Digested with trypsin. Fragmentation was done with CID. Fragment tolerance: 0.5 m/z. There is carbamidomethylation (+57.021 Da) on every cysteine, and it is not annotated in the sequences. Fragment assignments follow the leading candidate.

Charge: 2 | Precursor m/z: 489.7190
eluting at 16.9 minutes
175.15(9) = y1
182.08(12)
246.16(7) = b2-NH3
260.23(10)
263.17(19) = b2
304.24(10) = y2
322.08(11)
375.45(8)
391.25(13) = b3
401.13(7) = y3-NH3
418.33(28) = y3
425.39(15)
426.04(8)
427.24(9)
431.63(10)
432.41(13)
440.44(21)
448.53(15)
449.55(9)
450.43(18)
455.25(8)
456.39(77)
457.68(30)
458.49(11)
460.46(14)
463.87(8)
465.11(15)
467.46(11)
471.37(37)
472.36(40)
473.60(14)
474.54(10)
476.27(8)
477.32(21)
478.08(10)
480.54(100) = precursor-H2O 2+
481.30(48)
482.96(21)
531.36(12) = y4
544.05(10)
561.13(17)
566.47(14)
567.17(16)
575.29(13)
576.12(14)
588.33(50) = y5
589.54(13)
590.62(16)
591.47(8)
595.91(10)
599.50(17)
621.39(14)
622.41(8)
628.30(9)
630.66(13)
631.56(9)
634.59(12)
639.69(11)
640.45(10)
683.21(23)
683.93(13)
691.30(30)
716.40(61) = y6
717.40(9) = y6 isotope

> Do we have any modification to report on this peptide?
Yes, the peptide has oxidation on M2.

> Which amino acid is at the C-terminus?
It is arginine (R).

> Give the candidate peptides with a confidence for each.
1. DM(ox)QGLNER (confidence 0.99)

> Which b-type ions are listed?
b2 and b3.

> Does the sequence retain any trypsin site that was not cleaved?
Missed sites: 0.

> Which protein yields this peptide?
Non-neuronal cytoplasmic intermediate filament protein (CGI_10010873, K1PBC0), residues 76 to 83; the same sequence is also encoded elsewhere (other genes: 3).

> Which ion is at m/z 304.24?
For m/z 304.24, the assignment is y2: the last 2 residues (ER), charge 1+.